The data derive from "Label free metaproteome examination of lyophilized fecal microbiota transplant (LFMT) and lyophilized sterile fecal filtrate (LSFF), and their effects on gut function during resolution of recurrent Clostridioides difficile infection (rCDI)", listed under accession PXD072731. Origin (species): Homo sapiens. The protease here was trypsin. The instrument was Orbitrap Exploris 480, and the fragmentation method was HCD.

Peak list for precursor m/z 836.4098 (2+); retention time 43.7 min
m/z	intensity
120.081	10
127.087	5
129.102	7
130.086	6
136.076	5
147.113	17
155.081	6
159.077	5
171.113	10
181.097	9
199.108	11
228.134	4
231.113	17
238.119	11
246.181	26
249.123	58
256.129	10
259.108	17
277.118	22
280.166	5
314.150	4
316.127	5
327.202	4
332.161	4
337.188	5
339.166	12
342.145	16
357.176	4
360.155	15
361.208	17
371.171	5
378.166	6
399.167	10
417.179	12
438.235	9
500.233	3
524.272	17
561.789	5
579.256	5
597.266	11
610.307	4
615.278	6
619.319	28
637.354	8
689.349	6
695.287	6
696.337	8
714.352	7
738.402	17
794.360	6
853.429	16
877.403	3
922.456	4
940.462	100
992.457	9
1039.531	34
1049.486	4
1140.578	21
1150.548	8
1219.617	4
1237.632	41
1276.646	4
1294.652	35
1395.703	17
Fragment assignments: y1+ (147.11) | y2+ (246.18) | y3+ (361.21) | y4+ (524.27) | y5+ (637.35) | y6+ (738.40) | y7+ (853.43) | y8+ (940.46) | y9+ (1039.53) | y10+ (1140.58) | y11+ (1237.63) | y11++ (619.32) | y12+ (1294.65) | y13+ (1395.70) | b2+ (277.12) | b3+ (378.17) | y1-H2O+ (129.10) | y1-NH3+ (130.09) | y8-H2O+ (922.46) | y10-H2O++ (561.79) | y11-H2O+ (1219.62) | y12-H2O+ (1276.65) | y13-H2O++ (689.35) | b2-H2O+ (259.11) | b3-H2O+ (360.16) | b4-H2O+ (417.18) | b6-H2O+ (615.28) | b7-H2O+ (714.35) | a2+ (249.12) | internal GP-CO (127.09) | internal GP (155.08) | internal TG (159.08) | internal PT-CO (171.11) | internal PT-H2O (181.10) | internal PT (199.11) | internal TGP-H2O (238.12) | internal TGP (256.13) | internal TGPT (357.18) | internal PTVSD (500.23) | imm(F) (120.08) | imm(Y) (136.08)
Hits:
1. EFTGPTVSDTLYDVK	99%
Modifications: none | Calculated monoisotopic mass: 1670.8039 Da | Precursor mass error: +0.7 ppm | Intensity explained: 80% | Cleavages seen: 13 of 14 | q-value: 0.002 | Protein: Sucrase-isomaltase, intestinal (SI, P14410) | Measured neutral mass: 1670.805 Da | Residues the ladder does not order: E1-F2